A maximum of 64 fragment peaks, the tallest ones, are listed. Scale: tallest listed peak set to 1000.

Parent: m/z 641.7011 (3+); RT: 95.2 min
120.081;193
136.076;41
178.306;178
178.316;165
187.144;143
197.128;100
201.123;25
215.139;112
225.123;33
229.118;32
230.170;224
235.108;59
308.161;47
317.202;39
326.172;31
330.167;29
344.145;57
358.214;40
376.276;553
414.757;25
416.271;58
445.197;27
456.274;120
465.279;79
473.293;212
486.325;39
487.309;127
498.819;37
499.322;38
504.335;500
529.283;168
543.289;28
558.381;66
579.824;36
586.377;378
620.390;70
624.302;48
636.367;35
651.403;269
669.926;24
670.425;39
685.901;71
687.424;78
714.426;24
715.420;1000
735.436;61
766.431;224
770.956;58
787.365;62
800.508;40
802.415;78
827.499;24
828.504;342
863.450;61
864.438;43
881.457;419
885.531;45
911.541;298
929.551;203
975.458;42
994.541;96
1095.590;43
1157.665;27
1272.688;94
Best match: [TMT6plex]-SVGLELTLDDFQK[TMT6plex] - 99%
Explained intensity: 77%; Bonds covered: 12 of 12; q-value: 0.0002; Observed mass: 1922.081 Da
Labelled peaks: 120.081 is imm(F), 187.144 is internal-LT-CO, 197.128 is internal-LT-H2O, 201.123 is internal-LD-CO, 215.139 is internal-LT, 229.118 is internal-LD, 230.170 is intact tag, 317.202 is b1, 330.167 is internal-TLD, 344.145 is internal-LDD, 376.276 is y1, 416.271 is b2, 445.197 is internal-TLDD, 473.293 is b3, 486.325 is y2-H2O, 487.309 is y2-NH3, 504.335 is y2, 558.381 is a4, 586.377 is b4, 651.403 is y3, 687.424 is a5, 715.420 is b5, 766.431 is y4, 800.508 is a6, 828.504 is b6, 863.450 is y5-H2O, 864.438 is y5-NH3, 881.457 is y5, 911.541 is b7-H2O, 929.551 is b7, 994.541 is y6, 1095.590 is y7, 1157.665 is b9, 1272.688 is b10

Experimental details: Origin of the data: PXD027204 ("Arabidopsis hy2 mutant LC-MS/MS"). Species of origin: Arabidopsis thaliana. Sample conditions: strain: Col-4; material: seedlings; genotype: wild type; medium: half-strength Murashige and Skoog, 1% sucrose, agar; fraction: 5. Digestion: trypsin. Precursors were fragmented using HCD; instrument: Orbitrap Fusion Lumos.